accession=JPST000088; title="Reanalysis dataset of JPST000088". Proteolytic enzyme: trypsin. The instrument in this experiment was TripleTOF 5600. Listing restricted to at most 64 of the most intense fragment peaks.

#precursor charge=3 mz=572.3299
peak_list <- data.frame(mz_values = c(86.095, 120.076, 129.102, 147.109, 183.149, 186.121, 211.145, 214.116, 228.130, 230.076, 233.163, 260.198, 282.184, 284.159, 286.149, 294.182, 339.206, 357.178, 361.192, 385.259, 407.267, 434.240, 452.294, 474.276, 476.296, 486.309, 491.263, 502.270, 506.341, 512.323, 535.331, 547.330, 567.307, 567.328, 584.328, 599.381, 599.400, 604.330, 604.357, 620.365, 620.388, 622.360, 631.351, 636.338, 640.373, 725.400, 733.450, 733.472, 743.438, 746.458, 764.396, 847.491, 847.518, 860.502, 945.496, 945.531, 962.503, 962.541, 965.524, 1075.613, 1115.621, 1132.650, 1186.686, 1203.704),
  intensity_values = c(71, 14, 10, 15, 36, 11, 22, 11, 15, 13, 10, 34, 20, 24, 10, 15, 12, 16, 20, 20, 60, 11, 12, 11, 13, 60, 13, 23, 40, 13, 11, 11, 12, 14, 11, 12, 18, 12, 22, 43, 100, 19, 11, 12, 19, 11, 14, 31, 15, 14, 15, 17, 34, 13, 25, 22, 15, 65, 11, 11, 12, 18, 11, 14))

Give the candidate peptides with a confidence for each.
LSTPIAGLDNINVFLK
Estimated confidence: almost certain, 99%

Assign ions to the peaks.
260.198 -> y2; 407.267 -> y3; 506.341 -> y4; 620.365 -> y5; 733.450 -> y6; 847.491 -> y7; 962.541 -> y8; 1075.613 -> y9; 1132.650 -> y10; 640.373 -> b7; 129.102 -> y1-H2O; 945.496 -> y8-NH3; 1115.621 -> y10-NH3; 284.159 -> b3-H2O; 622.360 -> b7-H2O; 282.184 -> int PIA; 339.206 -> int PIAG; 357.178 -> int AGLD; 474.276 -> int INVF; 86.095 -> imm L/I

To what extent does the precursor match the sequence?
The expected m/z is 572.3295, making the error +0.8 ppm.

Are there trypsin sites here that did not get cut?
None present.

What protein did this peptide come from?
LIM domain only protein 7 (LMO7, Q8WWI1), residues 115 to 130.

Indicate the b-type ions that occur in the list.
b7.